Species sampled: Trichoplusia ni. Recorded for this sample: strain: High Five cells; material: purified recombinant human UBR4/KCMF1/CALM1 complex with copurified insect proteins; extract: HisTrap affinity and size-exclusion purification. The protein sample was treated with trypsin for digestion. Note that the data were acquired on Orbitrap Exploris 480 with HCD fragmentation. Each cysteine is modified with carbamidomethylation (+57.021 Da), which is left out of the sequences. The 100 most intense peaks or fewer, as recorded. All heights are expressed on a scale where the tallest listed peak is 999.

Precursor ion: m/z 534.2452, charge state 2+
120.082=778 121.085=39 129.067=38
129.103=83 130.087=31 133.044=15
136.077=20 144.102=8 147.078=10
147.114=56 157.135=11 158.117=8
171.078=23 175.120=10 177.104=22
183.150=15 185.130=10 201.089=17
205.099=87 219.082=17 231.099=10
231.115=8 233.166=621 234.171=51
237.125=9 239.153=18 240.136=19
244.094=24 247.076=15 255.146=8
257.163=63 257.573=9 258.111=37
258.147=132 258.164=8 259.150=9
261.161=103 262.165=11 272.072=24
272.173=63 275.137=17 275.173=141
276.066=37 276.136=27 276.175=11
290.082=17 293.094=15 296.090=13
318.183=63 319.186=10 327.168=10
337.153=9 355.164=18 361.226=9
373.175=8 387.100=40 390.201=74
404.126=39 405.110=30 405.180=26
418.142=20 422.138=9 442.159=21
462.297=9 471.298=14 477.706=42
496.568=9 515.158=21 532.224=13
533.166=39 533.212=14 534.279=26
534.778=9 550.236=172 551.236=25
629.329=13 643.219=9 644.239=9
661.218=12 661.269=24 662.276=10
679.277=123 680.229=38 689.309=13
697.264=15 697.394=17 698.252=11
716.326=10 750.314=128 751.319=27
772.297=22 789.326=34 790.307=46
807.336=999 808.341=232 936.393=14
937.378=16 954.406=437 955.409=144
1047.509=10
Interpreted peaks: 147.114 y1 | 275.173 y2 | 390.201 y3 | 550.236 y4 | 679.277 y5 | 750.314 y6 | 807.336 y7 | 954.406 y8 | 477.706 y8^2+ | 261.161 b2 | 318.183 b3 | 129.103 y1-H2O | 130.087 y1-NH3 | 257.163 y2-H2O | 258.147 y2-NH3 | 373.175 y3-NH3 | 532.224 y4-H2O | 661.269 y5-H2O | 789.326 y7-H2O | 790.307 y7-NH3 | 936.393 y8-H2O | 937.378 y8-NH3 | 233.166 a2 | 129.067 int(GA) | 177.104 int(FG-CO) | 201.089 int(AE) | 205.099 int(FG) | 244.094 int(DQ) | 258.111 int(GAE) | 272.072 int(EC-H2O) | 276.066 int(CD) | 276.136 int(FGA) | 290.082 int(EC) | 387.100 int(ECD-H2O) | 404.126 int(CDQ) | 405.110 int(ECD) | 405.180 int(FGAE) | 418.142 int(GAEC) | 120.082 immonium F | 133.044 immonium C(cam) | 121.085 immonium F M+1 | 234.171 a2 M+1 | 259.150 y2-NH3 M+1 | 262.165 b2 M+1 | 276.175 y2 M+1 | 319.186 b3 M+1 | 551.236 y4 M+1 | 662.276 y5-H2O M+1 | 751.319 y6 M+1 | 808.341 y7 M+1 | 955.409 y8 M+1
Likeliest peptide: IFGAECDQK
Posterior probability: 99%
Modifications: only the fixed ones
Error: +0.5 ppm
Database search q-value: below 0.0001
Source protein: Kinesin-like protein KIF20B isoform X1 (LOC113499871, A0A7E5W7P1)
Position in protein: 110-118
Observed mass: 1066.476 Da